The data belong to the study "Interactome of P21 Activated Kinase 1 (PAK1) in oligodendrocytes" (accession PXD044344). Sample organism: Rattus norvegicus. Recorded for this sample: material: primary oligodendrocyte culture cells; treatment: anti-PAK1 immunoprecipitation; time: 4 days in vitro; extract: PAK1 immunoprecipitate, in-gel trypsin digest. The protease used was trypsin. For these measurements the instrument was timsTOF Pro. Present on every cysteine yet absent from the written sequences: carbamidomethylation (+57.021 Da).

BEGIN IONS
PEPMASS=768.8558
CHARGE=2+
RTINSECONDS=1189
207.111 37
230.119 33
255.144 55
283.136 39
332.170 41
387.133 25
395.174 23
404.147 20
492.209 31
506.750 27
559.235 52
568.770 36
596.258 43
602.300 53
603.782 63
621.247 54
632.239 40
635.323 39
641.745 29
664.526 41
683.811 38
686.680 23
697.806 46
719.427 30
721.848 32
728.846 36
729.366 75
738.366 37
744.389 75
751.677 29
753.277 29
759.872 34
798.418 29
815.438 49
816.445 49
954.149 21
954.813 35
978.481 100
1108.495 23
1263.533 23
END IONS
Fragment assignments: 744.389 -> y6, 815.438 -> y7, 978.481 -> y8, 559.235 -> b6, 1263.533 -> b12, 798.418 -> y7-NH3, 283.136 -> b4-H2O, 759.872 -> p-H2O(2+), 816.445 -> y7 M+1
Best match: ATGAEEYAQQDVVR
Assignment confidence: 90%
Modifications: none
Formula: C64H101N19O25
Precursor mass error: -16.0 ppm
Protein: 2',3'-cyclic-nucleotide 3'-phosphodiesterase (Cnp, P13233)
Residues: 261-274
Taxon: Rattus norvegicus